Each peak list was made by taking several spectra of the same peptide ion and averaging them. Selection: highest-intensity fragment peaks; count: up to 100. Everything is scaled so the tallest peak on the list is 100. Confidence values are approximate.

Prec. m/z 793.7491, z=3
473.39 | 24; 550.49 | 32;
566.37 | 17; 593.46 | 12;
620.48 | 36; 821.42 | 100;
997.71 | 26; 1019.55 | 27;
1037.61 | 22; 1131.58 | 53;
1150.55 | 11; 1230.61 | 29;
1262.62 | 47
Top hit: (+229.16)-LYSLDAGSIIHSLC(+57.02)FSPNR - fairly high, 90%
Share of listed intensity explained: 74%
Cleavages seen: 7 of 18
Ions assigned: 473.39 y4, 620.48 y5, 1230.61 y10, 593.46 b3, 821.42 b5, 1262.62 b10, 997.71 b16^2, 550.49 y9-18^2, 566.37 b9-18^2

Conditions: The sample originates from Zea mays. The technique used to fragment the peptides was CID. Expect fragment mass errors of up to 0.5 m/z.